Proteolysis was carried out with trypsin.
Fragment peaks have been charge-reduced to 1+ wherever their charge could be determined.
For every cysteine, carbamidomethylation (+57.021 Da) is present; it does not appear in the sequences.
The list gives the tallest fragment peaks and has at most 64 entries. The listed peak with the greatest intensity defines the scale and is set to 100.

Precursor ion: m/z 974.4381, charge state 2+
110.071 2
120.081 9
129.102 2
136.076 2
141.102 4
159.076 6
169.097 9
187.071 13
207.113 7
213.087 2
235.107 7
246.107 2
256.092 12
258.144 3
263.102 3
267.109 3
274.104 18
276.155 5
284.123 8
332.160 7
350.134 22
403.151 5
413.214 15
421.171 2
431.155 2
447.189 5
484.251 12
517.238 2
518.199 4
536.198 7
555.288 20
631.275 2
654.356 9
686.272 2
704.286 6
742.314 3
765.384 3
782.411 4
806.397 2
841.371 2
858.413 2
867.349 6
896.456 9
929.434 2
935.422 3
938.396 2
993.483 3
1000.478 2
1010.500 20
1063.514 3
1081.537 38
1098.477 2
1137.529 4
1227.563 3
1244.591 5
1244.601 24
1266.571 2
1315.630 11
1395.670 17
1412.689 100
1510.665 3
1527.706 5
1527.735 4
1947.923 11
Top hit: DASFDPAYANNQVAAHEK, probability 90%
Monoisotopic mass: 1946.8759 Da
Error: -7.3 ppm
Backbone bonds with an ion: 15 of 17
Order not shown by the fragments: D1-A2, E17-K18
Interpreted peaks: y2 276.155; y3 413.214; y4 484.251; y5 555.288; y6 654.356; y7 782.411; y8 896.456; y9 1010.500; y10 1081.537; y11 1244.601; y12 1315.630; y13 1412.689; y14 1527.706; b2 187.071; b3 274.104; b4 421.171; b5 536.198; b7 704.286; b8 867.349; b9 938.396; y1-18 129.102; y2-18 258.144; y7-17 765.384; y11-17 1227.563; y13-17 1395.670; b3-18 256.092; b7-18 686.272; a2 159.076; a3 246.107; PA-28 internal 141.102; PA internal 169.097; SF-28 internal 207.113; DP internal 213.087; SF internal 235.107; FD internal 263.102; HE internal 267.109; DPA internal 284.123; PAY internal 332.160; SFD internal 350.134; SFDP internal 447.189; PAYAN internal 517.238; imm. H 110.071; imm. F 120.081; imm. Y 136.076